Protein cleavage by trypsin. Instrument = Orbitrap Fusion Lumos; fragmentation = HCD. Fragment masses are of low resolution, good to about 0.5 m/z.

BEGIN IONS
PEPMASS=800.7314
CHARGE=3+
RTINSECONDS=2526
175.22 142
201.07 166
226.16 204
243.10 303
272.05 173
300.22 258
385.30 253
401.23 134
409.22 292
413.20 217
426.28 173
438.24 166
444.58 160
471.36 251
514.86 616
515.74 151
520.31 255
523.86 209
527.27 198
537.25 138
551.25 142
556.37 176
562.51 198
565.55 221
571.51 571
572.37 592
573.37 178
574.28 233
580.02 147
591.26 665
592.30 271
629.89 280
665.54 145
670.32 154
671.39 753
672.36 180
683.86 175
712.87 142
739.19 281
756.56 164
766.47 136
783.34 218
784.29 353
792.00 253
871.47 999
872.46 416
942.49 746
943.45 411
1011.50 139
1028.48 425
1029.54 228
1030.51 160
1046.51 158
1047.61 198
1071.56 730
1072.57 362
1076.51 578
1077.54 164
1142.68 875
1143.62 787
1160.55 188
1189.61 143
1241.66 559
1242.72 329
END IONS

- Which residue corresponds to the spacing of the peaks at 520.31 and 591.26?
  Difference 70.95, in line with alanine (A) (residue mass 71.04).

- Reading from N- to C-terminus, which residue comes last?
  R, that is, arginine.

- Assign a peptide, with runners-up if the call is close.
  NQYNAPISASLVAEAAEVYYAR
Reliability: firm, 99%

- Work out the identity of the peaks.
  175.22: y1; 226.16: b2-NH3; 243.10: b2; 409.22: y3; 520.31: b4; 571.51: b11-H2O²⁺; 572.37: y4; 573.37: y4 M+1; 574.28: b5-NH3; 591.26: b5; 592.30: b5 M+1; 629.89: b12²⁺; 665.54: b13²⁺; 670.32: b6-H2O; 671.39: y5; 672.36: y5 M+1; 756.56: b15-H2O²⁺; 783.34: b7-H2O or y6-NH3; 871.47: y7; 872.46: y7 M+1; 942.49: y8; 943.45: y8 M+1; 1028.48: b10-H2O; 1046.51: b10; 1071.56: y9; 1072.57: y9 M+1; 1142.68: y10; 1241.66: y11; 1242.72: y11 M+1

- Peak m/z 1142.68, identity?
  It is y10 at m/z 1142.68: the last 10 residues (AEAAEVYYAR), charge 1+.

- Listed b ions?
  b2, b4, b5, b10, b12 and b13.